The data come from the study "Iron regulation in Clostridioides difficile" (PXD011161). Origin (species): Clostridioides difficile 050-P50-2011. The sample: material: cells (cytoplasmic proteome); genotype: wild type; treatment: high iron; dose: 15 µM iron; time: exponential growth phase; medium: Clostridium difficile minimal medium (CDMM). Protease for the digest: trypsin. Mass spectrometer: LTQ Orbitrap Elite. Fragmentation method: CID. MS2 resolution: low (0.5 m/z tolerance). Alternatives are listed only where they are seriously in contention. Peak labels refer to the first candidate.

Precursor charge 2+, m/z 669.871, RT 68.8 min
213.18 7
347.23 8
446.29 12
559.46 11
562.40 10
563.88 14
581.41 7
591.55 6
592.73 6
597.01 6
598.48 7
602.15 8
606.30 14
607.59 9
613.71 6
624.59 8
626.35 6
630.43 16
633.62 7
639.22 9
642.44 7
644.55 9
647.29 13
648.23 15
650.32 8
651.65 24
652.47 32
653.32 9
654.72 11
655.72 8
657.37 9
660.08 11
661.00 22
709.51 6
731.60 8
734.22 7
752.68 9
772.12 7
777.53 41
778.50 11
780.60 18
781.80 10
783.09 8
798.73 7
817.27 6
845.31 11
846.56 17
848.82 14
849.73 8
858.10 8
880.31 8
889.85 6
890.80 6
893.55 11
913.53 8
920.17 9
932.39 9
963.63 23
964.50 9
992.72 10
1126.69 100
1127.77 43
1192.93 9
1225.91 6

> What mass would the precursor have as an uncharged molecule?
1337.727 Da, i.e. (m/z − 1.00728) × 2.

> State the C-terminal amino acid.
Lysine, symbol K.

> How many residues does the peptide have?
Its length is 12 residues.

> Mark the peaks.
213.18 -> b2, 347.23 -> y3, 446.29 -> y4, 559.46 -> y5, 562.40 -> b5, 563.88 -> y10(2+), 613.71 -> y11(2+), 630.43 -> y6, 661.00 -> p-H2O(2+), 709.51 -> b6, 777.53 -> y7, 778.50 -> y7 13C, 780.60 -> b7, 893.55 -> b8, 963.63 -> y9, 964.50 -> y9 13C, 992.72 -> b9, 1126.69 -> y10, 1127.77 -> y10 13C

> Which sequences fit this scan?
IVYDAFAIVAEK
Est. probability: 0.99